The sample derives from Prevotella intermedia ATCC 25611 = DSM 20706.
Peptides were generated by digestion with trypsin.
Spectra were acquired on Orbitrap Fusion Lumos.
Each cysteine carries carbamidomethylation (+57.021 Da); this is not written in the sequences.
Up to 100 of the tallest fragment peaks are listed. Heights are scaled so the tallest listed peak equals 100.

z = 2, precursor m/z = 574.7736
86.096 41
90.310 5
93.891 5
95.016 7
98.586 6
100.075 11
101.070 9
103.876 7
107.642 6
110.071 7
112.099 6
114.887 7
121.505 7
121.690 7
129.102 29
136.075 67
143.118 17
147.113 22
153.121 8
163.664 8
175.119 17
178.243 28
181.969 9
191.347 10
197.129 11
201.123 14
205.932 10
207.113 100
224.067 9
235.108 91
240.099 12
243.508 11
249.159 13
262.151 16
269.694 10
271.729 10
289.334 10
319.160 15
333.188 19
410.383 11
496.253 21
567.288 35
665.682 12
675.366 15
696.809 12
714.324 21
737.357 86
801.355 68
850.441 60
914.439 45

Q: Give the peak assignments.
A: {"y1+ +R": 175.119, "y2+ +S": 262.151, "y3+ +A": 333.188, "y4+ +Y": 496.253, "y5+ +A": 567.288, "y6+ +M[Oxidation]": 714.324, "y7+ +S": 801.355, "y8+ +L": 914.439, "b2+ +AY": 235.108, "y7-CH4SO+": 737.357, "y8-CH4SO+": 850.441, "a2+": 207.113, "internal LS": 201.123, "Imm-L/I": 86.096, "Imm-Y": 136.075}

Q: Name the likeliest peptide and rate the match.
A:
1. AYLSM[Oxidation]AYASR (99%)